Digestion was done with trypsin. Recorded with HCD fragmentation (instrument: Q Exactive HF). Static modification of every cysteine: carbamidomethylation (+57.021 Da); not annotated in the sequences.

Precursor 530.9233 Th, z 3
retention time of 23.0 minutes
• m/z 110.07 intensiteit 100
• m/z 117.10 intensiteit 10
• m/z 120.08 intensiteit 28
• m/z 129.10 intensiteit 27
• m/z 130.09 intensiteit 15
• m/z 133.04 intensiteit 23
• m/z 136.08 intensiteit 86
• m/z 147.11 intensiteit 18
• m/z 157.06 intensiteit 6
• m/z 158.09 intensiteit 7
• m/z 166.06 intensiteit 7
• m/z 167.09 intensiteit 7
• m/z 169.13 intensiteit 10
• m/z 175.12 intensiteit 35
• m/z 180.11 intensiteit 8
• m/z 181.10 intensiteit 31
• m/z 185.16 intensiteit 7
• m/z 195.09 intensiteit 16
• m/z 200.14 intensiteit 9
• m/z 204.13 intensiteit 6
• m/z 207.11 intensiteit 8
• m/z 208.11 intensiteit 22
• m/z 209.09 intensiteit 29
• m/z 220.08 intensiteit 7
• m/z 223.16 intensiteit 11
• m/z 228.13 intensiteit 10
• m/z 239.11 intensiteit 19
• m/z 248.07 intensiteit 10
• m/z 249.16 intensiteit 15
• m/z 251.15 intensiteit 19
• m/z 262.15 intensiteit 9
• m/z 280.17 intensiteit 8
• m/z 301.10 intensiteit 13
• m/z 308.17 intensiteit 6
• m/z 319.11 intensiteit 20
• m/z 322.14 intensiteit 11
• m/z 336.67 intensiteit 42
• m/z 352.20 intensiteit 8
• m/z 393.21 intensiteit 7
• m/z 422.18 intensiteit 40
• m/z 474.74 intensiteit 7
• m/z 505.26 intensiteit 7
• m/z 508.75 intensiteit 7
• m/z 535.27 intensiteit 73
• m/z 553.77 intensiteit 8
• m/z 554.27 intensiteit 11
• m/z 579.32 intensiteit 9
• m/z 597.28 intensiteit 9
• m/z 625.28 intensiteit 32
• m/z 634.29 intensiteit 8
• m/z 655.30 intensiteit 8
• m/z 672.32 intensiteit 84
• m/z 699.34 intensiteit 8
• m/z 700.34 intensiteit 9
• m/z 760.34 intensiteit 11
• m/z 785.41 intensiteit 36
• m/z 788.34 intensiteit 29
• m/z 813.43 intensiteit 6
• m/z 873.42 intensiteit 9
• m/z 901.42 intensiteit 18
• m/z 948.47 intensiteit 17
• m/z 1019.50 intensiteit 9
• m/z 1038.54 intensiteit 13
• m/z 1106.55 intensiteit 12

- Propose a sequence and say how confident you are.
  QPVCSAYLHLCSR [almost certain, 99%]

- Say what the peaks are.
  H immonium at 110.07; C(cam) immonium at 133.04; Y immonium at 136.08; y1-NH3 at 158.09; y1 at 175.12; b2-H2O at 208.11; b2-NH3 at 209.09; CS-CO internal at 220.08; LH-CO internal at 223.16; CS internal at 248.07; LH internal at 251.15; y2 at 262.15; CSA-H2O internal at 301.10; CSA internal at 319.11; y5(2+) at 336.67; y6(2+) at 393.21; y3 at 422.18; y7(2+) at 474.74; y4 at 535.27; y9(2+) at 553.77; b6-H2O at 625.28; y5-NH3 at 655.30; y5 at 672.32; y6 at 785.41; b7-H2O at 788.34; b8-H2O at 901.42; y7 at 948.47; y8 at 1019.50

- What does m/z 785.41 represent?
  m/z 785.41 = y6; the last 6 residues (LHLCSR), charge 1+.

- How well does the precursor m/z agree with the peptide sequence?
  theoretical_mz=530.9220; error=+2.4 ppm.

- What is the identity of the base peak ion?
  The ion at m/z 110.07 is H immonium, corresponding to the immonium ion of histidine.

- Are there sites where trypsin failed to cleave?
  No missed cleavages.